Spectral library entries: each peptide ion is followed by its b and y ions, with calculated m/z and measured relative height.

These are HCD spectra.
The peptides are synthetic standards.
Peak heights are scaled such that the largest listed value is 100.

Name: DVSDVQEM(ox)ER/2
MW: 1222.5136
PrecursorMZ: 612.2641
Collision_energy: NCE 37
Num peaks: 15
175.119 32 y1
215.103 100 b2
302.135 23 b3
304.162 15 y2
354.653 3 y5^2
404.187 3 y6^2
417.162 24 b4
451.197 18 y3
580.240 33 y4
644.289 62 b6
708.298 47 y5
773.331 1 b7
807.367 19 y6
922.393 11 y7
1009.425 28 y8

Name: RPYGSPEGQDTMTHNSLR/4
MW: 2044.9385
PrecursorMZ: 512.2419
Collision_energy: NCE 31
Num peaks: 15
175.119 22 y1
254.161 9 b2
422.701 11 b8^2
474.246 26 b4
480.240 14 y8^2
489.278 16 y4
495.897 38 y13^3
537.753 35 y9^2
561.278 100 b5
626.337 21 y5
630.294 47 y11^2
727.385 29 y6
743.341 10 y13^2
787.373 16 b7
858.425 17 y7

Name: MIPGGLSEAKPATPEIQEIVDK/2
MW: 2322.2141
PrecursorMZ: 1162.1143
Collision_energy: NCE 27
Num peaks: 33
147.113 1 y1
245.132 2 b2
262.140 3 y2
361.208 5 y3
456.228 1 b5
474.292 4 y4
569.312 3 b6
603.335 2 y5
731.393 3 y6
740.379 23 b15^2
785.386 3 b8
844.477 2 y7
856.423 6 b9
877.962 1 y16^2
925.472 3 b18^2
934.504 2 y17^2
963.015 1 y18^2
982.014 2 b19^2
984.518 6 b10
1031.548 8 b20^2
1040.052 100 y20^2
1070.573 8 y9
1089.062 3 b21^2
1096.594 2 y21^2
1152.608 2 b12
1171.620 2 y10
1242.658 1 y11
1253.656 3 b13
1339.710 34 y12
1467.805 6 y13
1538.842 3 y14
1592.835 1 b16
1754.917 2 y16

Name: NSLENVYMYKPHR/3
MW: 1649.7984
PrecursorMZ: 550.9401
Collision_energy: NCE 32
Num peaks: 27
175.119 28 y1
202.082 34 b2
205.119 2 y3^2
269.166 6 y4^2
312.178 4 y2
315.166 15 b3
350.698 5 y5^2
409.231 100 y3
416.218 12 y6^2
444.209 3 b4
497.750 39 y7^2
537.326 29 y4
547.284 17 y8^2
558.252 1 b5
604.306 39 y9^2
657.320 2 b6
668.827 53 y10^2
670.321 2 b11^2
700.389 46 y5
725.369 22 y11^2
768.885 8 y12^2
820.384 2 b7
831.429 41 y6
994.493 48 y7
1093.561 6 y8
1207.604 5 y9
1336.647 1 y10

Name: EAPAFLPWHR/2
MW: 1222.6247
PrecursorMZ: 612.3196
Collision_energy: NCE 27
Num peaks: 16
175.119 7 y1
201.087 4 b2
298.140 1 b3
312.178 2 y2
369.177 2 b4
428.235 3 y6^2
463.753 2 y7^2
512.280 100 y8^2
516.245 5 b5
547.798 5 y9^2
595.310 62 y4
629.329 4 b6
708.394 20 y5
855.462 20 y6
926.500 11 y7
1023.552 13 y8

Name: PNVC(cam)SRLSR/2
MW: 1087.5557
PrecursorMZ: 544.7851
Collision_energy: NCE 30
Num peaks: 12
175.119 100 y1
212.103 83 b2
262.151 8 y2
311.171 29 b3
375.235 16 y3
439.237 23 y7^2
457.729 8 b8^2
496.259 30 y8^2
714.335 7 b6
778.399 7 y6
877.467 8 y7
914.451 45 b8

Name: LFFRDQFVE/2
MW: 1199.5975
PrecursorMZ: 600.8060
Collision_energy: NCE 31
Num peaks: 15
148.060 42 y1
247.129 25 y2
261.160 11 b2
394.197 2 y3
404.211 9 b6^2
477.745 6 b7^2
527.279 1 b8^2
564.329 4 b4
679.356 7 b5
793.384 10 y6
807.415 47 b6
940.452 44 y7
954.483 100 b7
1053.552 19 b8
1087.521 8 y8

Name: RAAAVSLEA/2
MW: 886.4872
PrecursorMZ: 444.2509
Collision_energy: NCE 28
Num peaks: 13
219.098 10 y2
228.146 1 b2
235.148 1 b5^2
278.664 7 b6^2
299.183 1 b3
332.182 1 y3
335.206 1 b7^2
370.220 14 b4
399.727 1 b8^2
469.288 32 b5
556.320 98 b6
669.404 100 b7
798.447 22 b8

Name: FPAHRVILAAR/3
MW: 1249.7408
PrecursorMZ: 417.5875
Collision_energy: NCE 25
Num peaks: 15
175.119 4 y1
245.128 6 b2
246.156 1 y2
305.166 2 b5^2
316.166 1 b3
317.193 5 y3
354.701 2 b6^2
399.769 4 y7^2
411.243 3 b7^2
430.277 9 y4
468.299 28 y8^2
503.817 89 y9^2
543.361 3 y5
552.343 100 y10^2
642.430 2 y6

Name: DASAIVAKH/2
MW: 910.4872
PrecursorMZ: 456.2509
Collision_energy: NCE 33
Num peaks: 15
156.077 100 y1
187.071 63 b2
227.642 1 y4^2
274.103 27 b3
319.703 6 y6^2
345.140 19 b4
355.209 33 y3
363.219 21 y7^2
398.737 5 y8^2
454.277 53 y4
458.225 7 b5
557.293 1 b6
567.361 38 y5
638.398 23 y6
725.430 29 y7